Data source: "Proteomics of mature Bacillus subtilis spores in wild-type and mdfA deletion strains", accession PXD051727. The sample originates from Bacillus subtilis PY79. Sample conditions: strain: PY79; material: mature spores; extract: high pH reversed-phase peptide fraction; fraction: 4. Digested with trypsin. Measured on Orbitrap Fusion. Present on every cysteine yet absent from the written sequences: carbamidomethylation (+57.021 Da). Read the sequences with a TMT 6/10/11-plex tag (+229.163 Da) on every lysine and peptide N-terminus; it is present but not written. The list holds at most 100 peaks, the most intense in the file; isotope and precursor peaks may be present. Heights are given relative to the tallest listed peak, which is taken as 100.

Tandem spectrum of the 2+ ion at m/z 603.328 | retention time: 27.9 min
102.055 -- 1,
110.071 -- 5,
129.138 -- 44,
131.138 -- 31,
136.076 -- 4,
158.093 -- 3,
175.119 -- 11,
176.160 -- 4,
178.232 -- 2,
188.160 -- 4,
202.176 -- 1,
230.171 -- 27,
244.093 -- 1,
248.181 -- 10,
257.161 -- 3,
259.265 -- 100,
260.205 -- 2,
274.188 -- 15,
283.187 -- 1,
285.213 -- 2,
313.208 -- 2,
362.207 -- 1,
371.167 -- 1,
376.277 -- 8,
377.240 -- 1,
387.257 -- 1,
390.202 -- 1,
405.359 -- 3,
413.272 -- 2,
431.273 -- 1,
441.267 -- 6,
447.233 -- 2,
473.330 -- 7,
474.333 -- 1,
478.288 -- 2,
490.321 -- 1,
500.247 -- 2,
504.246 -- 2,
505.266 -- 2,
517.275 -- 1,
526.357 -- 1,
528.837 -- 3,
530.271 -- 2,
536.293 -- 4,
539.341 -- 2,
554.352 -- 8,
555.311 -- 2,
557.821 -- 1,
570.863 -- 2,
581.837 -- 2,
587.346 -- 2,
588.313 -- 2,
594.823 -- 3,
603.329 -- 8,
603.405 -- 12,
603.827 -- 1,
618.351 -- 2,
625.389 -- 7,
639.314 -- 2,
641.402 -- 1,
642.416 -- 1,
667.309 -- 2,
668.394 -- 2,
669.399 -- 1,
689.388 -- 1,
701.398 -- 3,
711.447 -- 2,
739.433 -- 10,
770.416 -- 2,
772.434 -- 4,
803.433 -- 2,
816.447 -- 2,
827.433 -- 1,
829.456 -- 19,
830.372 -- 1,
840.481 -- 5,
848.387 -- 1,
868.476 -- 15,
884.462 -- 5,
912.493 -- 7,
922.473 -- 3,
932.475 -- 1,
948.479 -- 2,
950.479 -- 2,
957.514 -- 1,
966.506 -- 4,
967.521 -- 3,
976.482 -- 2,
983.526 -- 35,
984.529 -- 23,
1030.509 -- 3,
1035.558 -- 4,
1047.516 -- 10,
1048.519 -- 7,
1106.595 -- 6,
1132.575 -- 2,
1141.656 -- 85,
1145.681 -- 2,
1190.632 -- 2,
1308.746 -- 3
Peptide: M(ox)GALANEVR [very likely, 90%]
Mods: oxidation on M1
Molecular formula: C47[13C]4H89N14[15N]O16S
Taxon: Bacillus subtilis
Measured neutral mass: 1204.641 Da
Ions assigned: 129.14 -> tag reporter, 131.14 -> tag reporter, 230.17 -> tag ion, 829.46 -> y8+, 868.48 -> b7-CH4SO+, 274.19 -> y2+, 175.12 -> y1+, 739.43 -> b6-CH4SO+, 603.33 -> precursor++, 554.35 -> b4-CH4SO+, 625.39 -> b5-CH4SO+, 441.27 -> b3-CH4SO+, 772.43 -> y7+, 158.09 -> y1-NH3+, 701.40 -> y6+, 594.82 -> precursor-NH3++, 257.16 -> y2-NH3+, 618.35 -> b4+, 803.43 -> b6+, 588.31 -> y5+, 500.25 -> y4-NH3+, 505.27 -> b3+, 932.48 -> b7+, 603.83 -> precursor++ M+1, 102.06 -> E immonium, 689.39 -> b5+, 517.28 -> y4+